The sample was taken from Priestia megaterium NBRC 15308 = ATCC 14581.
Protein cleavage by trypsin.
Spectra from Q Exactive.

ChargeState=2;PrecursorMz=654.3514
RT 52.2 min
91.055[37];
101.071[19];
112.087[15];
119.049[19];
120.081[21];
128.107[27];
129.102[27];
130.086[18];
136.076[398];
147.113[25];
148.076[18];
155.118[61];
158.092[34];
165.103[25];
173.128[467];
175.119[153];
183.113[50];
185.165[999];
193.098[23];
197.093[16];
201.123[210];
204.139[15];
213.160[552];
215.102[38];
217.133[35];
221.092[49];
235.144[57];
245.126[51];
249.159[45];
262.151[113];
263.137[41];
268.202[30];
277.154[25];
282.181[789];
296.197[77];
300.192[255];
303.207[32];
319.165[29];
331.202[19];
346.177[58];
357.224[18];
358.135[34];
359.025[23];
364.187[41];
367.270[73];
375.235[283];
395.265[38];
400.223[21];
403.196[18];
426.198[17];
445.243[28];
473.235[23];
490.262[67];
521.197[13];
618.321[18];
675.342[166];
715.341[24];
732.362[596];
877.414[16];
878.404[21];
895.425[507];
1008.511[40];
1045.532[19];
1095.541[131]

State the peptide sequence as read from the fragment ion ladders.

The precursor ion at m/z 654.3514 carries charge 2+, so its neutral mass is 1306.688 Da.

y-ion ladder, read starting at the C-terminus, from H2O plus a proton (19.018):
y1 175.119: +156.101 = R
y2 262.151: +87.032 = S
y3 375.235: +113.084 = L/I
y4 490.262: +115.027 = D
y5 618.321: +128.059 = Q
y6 675.342: +57.021 = G
y7 732.362: +57.020 = G
y8 895.425: +163.063 = Y
y9 1008.511: +113.086 = L/I
y10 1095.541: +87.030 = S
Last y ion to whole peptide (MH+): 212.15 = a gap that could be L/I + V

Beginning at a proton (1.007), read the b ions from the N-terminus:
b2 213.160: +212.153 = a gap that could be L/I + V
b3 300.192: +87.032 = S

What the steps support is {212.153}SLYGGQDLSR; they leave the rest open. Each L may be isoleucine.

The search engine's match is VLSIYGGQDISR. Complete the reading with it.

VL weighs 212.152, for the gap of 212.153.
Its calculated mass is 1306.688 Da, and the precursor gives 1306.688.

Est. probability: 99%
Matched peaks: [(175.12, "y1"), (262.15, "y2"), (375.24, "y3"), (490.26, "y4"), (618.32, "y5"), (675.34, "y6"), (732.36, "y7"), (895.43, "y8"), (1008.51, "y9"), (1095.54, "y10"), (213.16, "b2"), (300.19, "b3"), (158.09, "y1-NH3"), (245.13, "y2-NH3"), (357.22, "y3-H2O"), (473.24, "y4-NH3"), (715.34, "y7-NH3"), (877.41, "y8-H2O"), (878.40, "y8-NH3"), (282.18, "b3-H2O"), (395.27, "b4-H2O"), (185.17, "a2"), (173.13, "internal LS-CO"), (183.11, "internal LS-H2O"), (193.10, "internal YG-CO"), (201.12, "internal LS"), (221.09, "internal YG"), (249.16, "internal IY-CO"), (277.15, "internal IY"), (346.18, "internal SIY-H2O"), (358.14, "internal GGQD"), (364.19, "internal SIY"), (101.07, "immonium Q"), (112.09, "immonium R-NH3"), (136.08, "immonium Y")]